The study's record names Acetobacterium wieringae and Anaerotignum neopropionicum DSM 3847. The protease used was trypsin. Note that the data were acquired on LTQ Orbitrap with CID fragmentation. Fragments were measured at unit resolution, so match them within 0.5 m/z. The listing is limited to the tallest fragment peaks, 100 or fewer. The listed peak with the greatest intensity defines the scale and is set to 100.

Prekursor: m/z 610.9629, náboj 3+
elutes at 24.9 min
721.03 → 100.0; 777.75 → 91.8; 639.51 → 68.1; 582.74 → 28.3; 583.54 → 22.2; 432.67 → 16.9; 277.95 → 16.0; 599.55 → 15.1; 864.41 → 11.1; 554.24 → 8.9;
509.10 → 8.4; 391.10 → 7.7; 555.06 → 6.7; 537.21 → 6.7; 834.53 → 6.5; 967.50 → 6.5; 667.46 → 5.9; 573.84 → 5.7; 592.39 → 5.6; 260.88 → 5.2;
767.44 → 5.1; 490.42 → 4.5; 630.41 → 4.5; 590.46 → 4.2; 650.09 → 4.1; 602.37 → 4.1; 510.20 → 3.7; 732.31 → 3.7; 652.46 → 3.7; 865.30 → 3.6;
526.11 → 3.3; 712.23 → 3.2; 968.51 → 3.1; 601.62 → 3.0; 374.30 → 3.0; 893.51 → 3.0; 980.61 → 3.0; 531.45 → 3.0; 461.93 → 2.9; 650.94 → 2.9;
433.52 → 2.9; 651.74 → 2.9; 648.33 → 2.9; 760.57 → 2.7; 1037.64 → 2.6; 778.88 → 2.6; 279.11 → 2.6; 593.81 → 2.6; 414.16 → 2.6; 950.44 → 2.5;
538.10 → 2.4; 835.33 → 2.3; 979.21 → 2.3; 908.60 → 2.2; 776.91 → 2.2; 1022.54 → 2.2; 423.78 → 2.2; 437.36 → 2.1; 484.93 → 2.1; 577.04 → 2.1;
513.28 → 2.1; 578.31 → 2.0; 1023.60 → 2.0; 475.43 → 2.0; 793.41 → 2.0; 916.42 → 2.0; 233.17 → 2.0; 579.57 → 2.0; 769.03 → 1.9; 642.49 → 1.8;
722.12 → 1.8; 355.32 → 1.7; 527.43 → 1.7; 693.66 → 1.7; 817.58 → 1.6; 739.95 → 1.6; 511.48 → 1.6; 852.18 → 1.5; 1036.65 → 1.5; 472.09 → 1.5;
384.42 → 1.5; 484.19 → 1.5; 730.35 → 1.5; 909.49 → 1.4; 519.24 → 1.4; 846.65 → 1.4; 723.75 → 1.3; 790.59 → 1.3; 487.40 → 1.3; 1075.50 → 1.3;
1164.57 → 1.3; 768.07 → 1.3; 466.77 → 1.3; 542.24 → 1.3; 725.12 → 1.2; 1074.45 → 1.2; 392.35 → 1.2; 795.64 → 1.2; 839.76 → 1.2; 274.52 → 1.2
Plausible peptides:
1. YNLYLGKDPDDTTSTK (secure)
Theoretical neutral mass: 1829.8683 Da
Neutral mass: 1829.867 Da
Order not shown by the fragments: Y1-N2, G6-K7, D11-K16
Peak annotations: {"277.95": "b2 or b4++", "391.10": "b3", "432.67": "y8++", "490.42": "y9++", "554.24": "b4 or y10++", "582.74": "y11++", "590.46": "b10++", "639.51": "y12++", "652.46": "y6", "667.46": "b5", "721.03": "y13++", "767.44": "y7", "777.75": "y14++", "864.41": "y8", "865.30": "y8 13C", "967.50": "b8", "968.51": "b8 13C"}